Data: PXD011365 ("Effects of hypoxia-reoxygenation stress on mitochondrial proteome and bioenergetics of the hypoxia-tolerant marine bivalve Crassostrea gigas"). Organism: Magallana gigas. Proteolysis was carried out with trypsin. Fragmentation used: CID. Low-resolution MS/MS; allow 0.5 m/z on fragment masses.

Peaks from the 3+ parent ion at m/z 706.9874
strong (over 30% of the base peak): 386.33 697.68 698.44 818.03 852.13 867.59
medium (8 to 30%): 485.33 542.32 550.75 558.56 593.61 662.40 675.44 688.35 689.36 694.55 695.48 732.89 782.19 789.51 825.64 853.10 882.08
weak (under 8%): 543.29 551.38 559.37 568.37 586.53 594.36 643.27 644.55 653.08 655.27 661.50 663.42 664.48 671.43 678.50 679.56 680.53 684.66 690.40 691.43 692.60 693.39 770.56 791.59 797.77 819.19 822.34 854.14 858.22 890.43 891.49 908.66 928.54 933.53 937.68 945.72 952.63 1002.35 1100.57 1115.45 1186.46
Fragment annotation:
  386.33 y3
  485.33 y4
  542.32 y5
  770.56 y7
  933.53 y8
  1002.35 b7
  1115.45 b8
  558.56 b8^2
  1186.46 b9
  593.61 b9^2
  675.44 b10^2
  732.89 b11^2
  789.51 b12^2
  818.03 b13^2
  867.59 b14^2
  543.29 y5 isotope
Peptide candidates:
  [Carbamidomethyl]-YYDEMNELAYDLGVPNR (0.30)
Neutral mass: 2117.940 Da